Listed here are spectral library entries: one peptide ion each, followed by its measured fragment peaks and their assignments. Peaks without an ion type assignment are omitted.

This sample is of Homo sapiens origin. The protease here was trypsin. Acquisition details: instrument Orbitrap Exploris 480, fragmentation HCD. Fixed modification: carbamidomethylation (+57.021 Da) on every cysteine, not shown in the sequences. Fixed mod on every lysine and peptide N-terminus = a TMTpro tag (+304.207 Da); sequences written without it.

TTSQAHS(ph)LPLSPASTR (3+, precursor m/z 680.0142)
110.0713 74 H immonium
158.0924 3 y1-NH3
175.1193 15 y1
305.2148 19 whole tag
406.2607 6 b1
457.2408 4 b6-NH3++
465.7527 6 b6++
500.2625 62 b7-H3PO4++
507.3112 7 b2
514.2631 8 y5-NH3
531.2881 20 y5
549.2523 5 b7++
556.8055 14 b8-H3PO4++
574.3140 4 y11-H3PO4++
576.3311 6 b3-H2O
594.3431 10 b3
605.3262 5 b9-H3PO4++
618.3160 13 y6
647.3521 16 precursor-H3PO4+++
694.4096 4 a4
704.3936 3 b4-H2O
717.3736 6 y14-H3PO4++
722.4003 29 b4
731.4039 7 y7
745.3723 3 b11-H2O++
765.4417 7 a5
767.9019 3 y15-H3PO4++
776.4156 3 b5-NH3
793.4359 47 b5
810.4462 5 y8-H2O
811.4366 4 y8-NH3
828.4576 100 y8
941.5413 17 y9
1010.5635 26 y10-H3PO4
1147.6259 9 y11-H3PO4
1218.6682 5 y12-H3PO4
Confidence in the match: 99%

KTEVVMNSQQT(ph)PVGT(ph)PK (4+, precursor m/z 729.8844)
169.1336 22 int(PV-CO)
197.1283 6 int(PV)
216.0981 3 int(SQ)
246.0906 3 int(MN)
254.1501 3 int(PVG)
274.6901 10 y2++
305.2145 7 whole tag
316.2083 4 y3-H3PO4++
333.1222 2 int(MNS)
344.7193 19 y4-H3PO4++
369.2613 3 b1++
442.7801 13 y6-H3PO4++
451.3199 23 y1
484.3046 25 b3++
491.7679 7 y6++
533.8409 38 b4++
548.3727 100 y2
583.3754 68 b5++
631.4102 14 y3-H3PO4
648.8956 39 b6++
688.4313 53 y4-H3PO4
705.9171 39 b7++
737.5159 3 b1
740.4279 12 b8-H2O++
749.4333 23 b8++
786.4092 9 y4
787.5009 5 y5-H3PO4
804.4564 10 b9-H2O++
813.4626 18 b9++
868.9784 5 b10-NH3++
877.4912 11 b10++
884.5535 11 y6-H3PO4
919.0101 17 b11-H3PO4++
967.6009 6 b3
1066.6775 6 b4
1165.7433 8 b5
1296.7881 4 b6
1410.8314 3 b7
Confidence in the match: 98%

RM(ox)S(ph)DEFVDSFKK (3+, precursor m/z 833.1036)
120.0809 9 F immonium
305.2145 46 whole tag
433.3203 28 a1
451.3199 77 y1
461.3152 34 b1
515.8488 12 y3++
544.3517 10 b2-CH4SO
559.3647 100 y4++
616.8792 13 y5++
666.4136 10 y6++
677.3709 18 b3-H3PO4
792.3973 16 b4-H3PO4
795.4579 14 y8-H2O++
800.4451 91 precursor-H3PO4+++
804.4678 25 y8++
811.7714 39 precursor-CH4SO+++
826.3765 14 b4-CH4SO
861.9819 13 y9++
883.6246 12 y2
890.3745 9 b4
1117.7246 31 y4
1232.7450 15 y5
1282.6051 23 b8-H3PO4
1316.5829 15 b8-CH4SO
Confidence in the match: 99%

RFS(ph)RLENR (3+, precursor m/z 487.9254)
112.0868 18 R-NH3 immonium
120.0808 8 F immonium
157.1083 6 y1-H2O
158.0927 14 y1-NH3
175.1190 37 y1
231.1616 6 b1++
266.1508 10 y4++
272.1345 13 y2-NH3
289.1618 37 y2
305.2146 42 whole tag
339.2066 8 b3-H3PO4++
344.1981 6 y5++
378.7094 7 y6-H3PO4++
418.2049 10 y3
455.2670 100 precursor-H3PO4+++
531.2908 13 y4
538.3212 6 b6-H3PO4++
Confidence in the match: 99%

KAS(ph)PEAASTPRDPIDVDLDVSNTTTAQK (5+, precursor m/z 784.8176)
187.1080 6 int(VS)
202.0827 4 int(SN)
216.0987 7 int(NT)
229.1190 5 int(ID)
281.6800 4 y2-NH3++
285.1200 5 int(SNT-H2O)
290.1932 4 y2++
303.1305 5 int(SNT)
305.2145 14 whole tag
369.2633 5 b1++
404.7819 5 b2++
439.2916 61 b3-H3PO4++
451.3203 100 y1
488.2804 12 b3++
552.3388 5 b5-H3PO4++
561.3651 6 y2-H2O
562.3524 21 y2-NH3
579.3789 53 y2
601.3304 11 b5++
634.0009 7 b12+++
636.8475 6 b6++
650.4163 42 y3
704.0484 6 b14+++
742.3865 20 b15+++
751.4644 27 y4
775.4095 8 b16+++
813.7516 26 b17+++
851.4520 9 b18+++
852.5209 12 y5
889.7901 41 b19+++
922.8145 5 b20+++
950.4930 4 b12++
Confidence in the match: 99%

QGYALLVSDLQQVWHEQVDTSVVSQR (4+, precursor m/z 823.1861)
110.0714 22 H immonium
136.0759 56 Y immonium
175.1191 13 y1
433.2750 11 b1
489.2791 10 y4
490.2982 22 b2
653.3566 33 b3
675.3766 11 y6
724.3939 100 b4
776.4242 24 y7
837.4796 91 b5
891.4566 23 y8
950.5670 24 b6
990.5192 11 y9
1118.5824 15 y10
1121.0477 11 y19++
1247.6255 21 y11
1384.6814 16 y12
1385.6846 18 y12 iso1
1570.7640 15 y13
Confidence in the match: 99%